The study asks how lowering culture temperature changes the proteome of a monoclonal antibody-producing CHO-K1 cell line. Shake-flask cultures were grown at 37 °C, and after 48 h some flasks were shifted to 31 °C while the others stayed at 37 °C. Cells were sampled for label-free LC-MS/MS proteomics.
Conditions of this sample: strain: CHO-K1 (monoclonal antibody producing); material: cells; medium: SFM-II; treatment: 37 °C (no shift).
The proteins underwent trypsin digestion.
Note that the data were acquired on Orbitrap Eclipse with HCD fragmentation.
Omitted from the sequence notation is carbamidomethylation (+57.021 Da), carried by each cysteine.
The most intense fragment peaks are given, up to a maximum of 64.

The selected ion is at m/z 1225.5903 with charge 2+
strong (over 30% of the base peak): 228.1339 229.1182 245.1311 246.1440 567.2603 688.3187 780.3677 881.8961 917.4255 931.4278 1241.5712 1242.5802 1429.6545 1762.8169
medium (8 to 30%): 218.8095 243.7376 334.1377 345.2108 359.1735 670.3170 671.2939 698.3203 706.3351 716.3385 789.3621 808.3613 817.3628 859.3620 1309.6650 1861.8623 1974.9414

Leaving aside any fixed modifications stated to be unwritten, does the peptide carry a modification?
None.

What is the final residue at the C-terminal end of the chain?
Valine, written V.

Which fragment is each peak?
y2-H2O at 228.1339, y2-NH3 at 229.1182, int(LM) at 245.1311, y2 at 246.1440, int(FGE) at 334.1377, y3 at 345.2108, int(MVQ) at 359.1735, b6-H2O at 670.3170, b6-NH3 at 671.2939, b6 at 688.3187, b12-H2O^2 at 706.3351, b14-H2O^2 at 808.3613, b14^2 at 817.3628, b15^2 at 881.8961, b8 at 931.4278, b10 at 1241.5712, b10 isotope at 1242.5802, b12 at 1429.6545, b16 at 1861.8623, b17 at 1974.9414

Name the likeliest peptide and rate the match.
TTEQDLKDYFSTFGEVLMVQV (very strong)

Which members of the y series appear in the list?
y2 and y3.

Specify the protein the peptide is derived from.
TAR DNA-binding protein 43 (Tardbp, A0A8C2LUF5), residues 115 to 135.